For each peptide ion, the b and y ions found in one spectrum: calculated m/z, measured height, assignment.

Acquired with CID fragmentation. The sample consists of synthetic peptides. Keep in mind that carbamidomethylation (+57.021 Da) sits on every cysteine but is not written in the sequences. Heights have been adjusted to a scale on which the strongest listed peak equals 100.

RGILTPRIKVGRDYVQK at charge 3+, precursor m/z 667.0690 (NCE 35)
214.130,1 (b2)
269.155,1 (y4^2)
271.176,1 (b5^2)
275.171,6 (y2)
319.703,1 (b6^2)
327.214,2 (b3)
374.240,4 (y3)
397.753,31 (b7^2)
433.230,1 (y7^2)
440.298,8 (b4)
454.295,8 (b8^2)
482.764,16 (y8^2)
518.343,13 (b9^2)
537.303,72 (y4)
541.346,14 (b5)
567.877,14 (b10^2)
596.388,12 (b11^2)
603.354,53 (y10^2)
638.398,13 (b6)
652.330,100 (y5)
674.438,8 (b12^2)
681.404,5 (y11^2)
729.931,8 (y12^2)
731.952,41 (b13^2)
780.454,6 (y13^2)
794.500,3 (b7)
808.431,3 (y6)
813.484,5 (b14^2)
836.996,16 (y14^2)
863.018,13 (b15^2)
865.453,11 (y7)
893.539,13 (y15^2)
907.584,8 (b8)
922.049,53 (y16^2)
927.047,22 (b16^2)
964.521,11 (y8)
1092.616,7 (y9)
1134.747,1 (b10)
1191.768,3 (b11)
1205.700,18 (y10)
1347.870,1 (b12)

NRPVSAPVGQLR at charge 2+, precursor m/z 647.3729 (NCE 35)
271.151,24 (b2)
288.203,1 (y2)
313.174,1 (b6^2)
335.206,1 (y6^2)
361.701,3 (b7^2)
368.204,1 (b3)
411.235,1 (b8^2)
414.240,1 (y8^2)
416.262,1 (y3)
463.775,1 (y9^2)
467.272,3 (b4)
473.283,3 (y4)
503.775,3 (b10^2)
512.301,5 (y10^2)
554.305,3 (b5)
572.352,1 (y5)
590.352,5 (y11^2)
625.342,14 (b6)
669.404,21 (y6)
722.394,1 (b7)
740.441,8 (y7)
821.463,10 (b8)
827.473,20 (y8)
878.484,4 (b9)
926.542,4 (y9)
1006.543,12 (b10)
1023.595,100 (y10)
1119.627,9 (b11)

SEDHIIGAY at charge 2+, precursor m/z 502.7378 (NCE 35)
182.081,62 (y1)
217.082,3 (b2)
235.088,3 (b4^2)
253.118,7 (y2)
291.630,1 (b5^2)
310.140,16 (y3)
332.109,1 (b3)
337.187,1 (y6^2)
412.201,47 (b8^2)
423.224,8 (y4)
459.222,1 (y8^2)
469.168,2 (b4)
536.308,1 (y5)
582.252,8 (b5)
673.367,1 (y6)
695.336,46 (b6)
752.357,12 (b7)
788.394,6 (y7)
823.394,100 (b8)
917.436,1 (y8)

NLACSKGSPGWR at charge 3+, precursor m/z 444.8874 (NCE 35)
175.119,1 (y1)
181.103,1 (y2^2)
228.134,11 (b2)
258.140,6 (y4^2)
299.171,2 (b3)
301.656,1 (y5^2)
330.167,1 (y6^2)
337.668,1 (b6^2)
361.198,1 (y2)
366.179,1 (b7^2)
394.214,1 (y7^2)
409.695,8 (b8^2)
418.220,3 (y3)
458.221,1 (b9^2)
459.202,1 (b4)
515.273,9 (y4)
517.745,12 (y9^2)
546.234,1 (b5)
553.264,100 (y10^2)
602.305,2 (y5)
609.806,4 (y11^2)
659.326,2 (y6)
674.329,1 (b6)
731.350,1 (b7)
787.421,1 (y7)
818.383,1 (b8)
874.453,1 (y8)
972.457,1 (b10)

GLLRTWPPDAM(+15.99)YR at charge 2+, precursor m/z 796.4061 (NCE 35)
284.197,4 (b3)
338.182,5 (y2)
364.216,1 (b6^2)
412.742,2 (b7^2)
433.197,1 (y7^2)
440.298,11 (b4)
461.269,3 (b8^2)
485.218,3 (y3)
526.237,3 (y8^2)
541.346,4 (b5)
554.301,3 (b10^2)
556.255,56 (y4)
627.819,5 (b11^2)
654.811,3 (y10^2)
709.350,7 (b12^2)
711.353,23 (y11^2)
727.425,14 (b6)
767.895,33 (y12^2)
768.334,33 (y6)
824.478,3 (b7)
865.387,14 (y7)
921.531,2 (b8)
1036.557,100 (b9)
1051.467,8 (y8)
1107.595,3 (b10)
1152.514,5 (y9)
1254.630,2 (b11)
1308.615,1 (y10)
1417.693,4 (b12)

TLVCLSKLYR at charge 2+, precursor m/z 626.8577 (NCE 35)
215.139,13 (b2)
314.207,5 (b3)
338.182,8 (y2)
390.242,1 (y6^2)
451.266,13 (y3)
458.270,1 (b8^2)
470.258,37 (y7^2)
474.238,5 (b4)
519.792,100 (y8^2)
539.802,1 (b9^2)
576.334,12 (y9^2)
579.361,12 (y4)
587.322,4 (b5)
666.393,37 (y5)
674.354,2 (b6)
779.477,27 (y6)
802.449,2 (b7)
915.533,5 (b8)
939.508,51 (y7)
1038.576,29 (y8)
1078.597,5 (b9)
1151.661,1 (y9)

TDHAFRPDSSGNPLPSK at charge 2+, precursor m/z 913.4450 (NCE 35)
331.198,18 (y3)
354.141,1 (b3)
400.219,1 (y8^2)
425.178,1 (b4)
444.282,1 (y4)
470.717,1 (b8^2)
501.249,1 (y10^2)
514.233,1 (b9^2)
541.334,8 (y5)
557.749,1 (b10^2)
572.246,1 (b5)
586.260,1 (b11^2)
643.281,12 (b12^2)
655.377,2 (y6)
691.808,11 (b13^2)
701.360,1 (y13^2)
712.399,3 (y7)
728.347,6 (b6)
748.350,7 (b14^2)
796.876,7 (b15^2)
799.431,1 (y8)
805.408,100 (y15^2)
825.400,1 (b7)
840.392,4 (b16^2)
862.921,1 (y16^2)
886.463,20 (y9)
940.427,20 (b8)
1001.490,1 (y10)
1027.459,1 (b9)
1098.543,7 (y11)
1114.491,1 (b10)
1171.513,2 (b11)
1254.644,2 (y12)
1285.556,16 (b12)
1382.608,1 (b13)
1401.712,2 (y13)
1472.749,1 (y14)
1495.692,38 (b14)
1592.745,1 (b15)
1609.808,1 (y15)
1679.777,1 (b16)

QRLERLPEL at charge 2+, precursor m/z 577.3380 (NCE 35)
261.145,2 (y2)
264.150,1 (b4^2)
285.167,4 (b2)
314.195,1 (y5^2)
342.201,16 (b5^2)
358.197,13 (y3)
378.716,1 (y6^2)
398.251,6 (b3)
398.743,6 (b6^2)
435.258,1 (y7^2)
447.269,2 (b7^2)
471.281,7 (y4)
511.791,100 (b8^2)
513.309,5 (y8^2)
527.294,10 (b4)
627.382,11 (y5)
683.395,3 (b5)
756.425,5 (y6)
796.479,2 (b6)
869.509,15 (y7)
893.532,1 (b7)
1022.574,1 (b8)
1025.610,1 (y8)

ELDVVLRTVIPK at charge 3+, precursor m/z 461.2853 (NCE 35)
147.113,2 (y1)
179.128,1 (y3^2)
243.134,2 (b2)
244.166,22 (y2)
279.186,1 (y5^2)
357.237,84 (y6^2)
357.250,84 (y3)
358.161,11 (b3)
413.779,100 (y7^2)
456.318,5 (y4)
457.229,1 (b4)
463.313,25 (y8^2)
463.769,25 (b8^2)
512.847,11 (y9^2)
513.303,7 (b9^2)
556.298,1 (b5)
557.366,11 (y5)
570.361,51 (y10^2)
669.382,1 (b6)
713.467,1 (y6)
826.551,1 (y7)

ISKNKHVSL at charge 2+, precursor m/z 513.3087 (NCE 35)
201.123,6 (b2)
219.134,17 (y2)
222.134,1 (b4^2)
228.134,2 (y4^2)
286.182,1 (b5^2)
292.182,1 (y5^2)
318.202,5 (y3)
329.218,4 (b3)
349.203,2 (y6^2)
354.711,8 (b6^2)
404.245,76 (b7^2)
413.251,48 (y7^2)
443.261,10 (b4)
447.761,97 (b8^2)
455.261,36 (y4)
456.767,100 (y8^2)
571.356,23 (b5)
583.356,8 (y5)
697.399,21 (y6)
708.415,14 (b6)
807.484,25 (b7)
825.494,10 (y7)
894.516,2 (b8)
912.526,5 (y8)

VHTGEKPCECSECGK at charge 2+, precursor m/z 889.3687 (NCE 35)
338.182,6 (b3)
364.165,11 (y3)
395.204,1 (b4)
435.160,1 (y7^2)
493.208,3 (y4)
524.246,12 (b5)
563.702,1 (y9^2)
580.240,6 (y5)
599.753,1 (b10^2)
627.749,3 (y10^2)
652.341,21 (b6)
707.790,2 (b12^2)
720.781,2 (y12^2)
740.270,14 (y6)
749.394,1 (b7)
771.305,48 (y13^2)
787.805,7 (b13^2)
816.316,8 (b14^2)
839.835,20 (y14^2)
869.313,5 (y7)
909.425,2 (b8)
1029.343,4 (y8)
1038.467,7 (b9)
1126.396,100 (y9)
1198.498,4 (b10)
1254.491,19 (y10)
1285.530,2 (b11)
1383.534,4 (y11)
1414.573,15 (b12)
1440.555,21 (y12)
1541.603,18 (y13)
1574.603,1 (b13)
1631.625,1 (b14)
1678.662,1 (y14)

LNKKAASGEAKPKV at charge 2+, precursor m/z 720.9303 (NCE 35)
228.134,6 (b2)
246.181,6 (y2)
343.234,81 (y3)
356.229,4 (b3)
443.753,3 (y9^2)
471.329,12 (y4)
484.324,6 (b4)
542.366,45 (y5)
543.319,6 (y11^2)
555.361,14 (b5)
598.343,28 (b12^2)
607.367,83 (y12^2)
626.398,13 (b6)
662.391,100 (b13^2)
664.388,9 (y13^2)
671.409,38 (y6)
770.452,10 (b8)
815.462,38 (y8)
886.499,37 (y9)
899.495,52 (b9)
957.536,78 (y10)
970.532,11 (b10)
1085.631,33 (y11)
1098.627,96 (b11)
1327.769,4 (y13)

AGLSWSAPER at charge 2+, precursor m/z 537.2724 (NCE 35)
175.119,2 (y1)
242.150,8 (b3)
280.145,1 (y5^2)
304.162,1 (y2)
329.182,14 (b4)
373.185,4 (y6^2)
401.214,62 (y3)
416.701,5 (y7^2)
472.251,56 (y4)
473.243,27 (y8^2)
501.754,2 (y9^2)
515.261,25 (b5)
559.283,100 (y5)
602.293,15 (b6)
673.330,21 (b7)
745.363,58 (y6)
770.383,1 (b8)
832.395,47 (y7)
899.426,4 (b9)
945.479,1 (y8)
1002.500,1 (y9)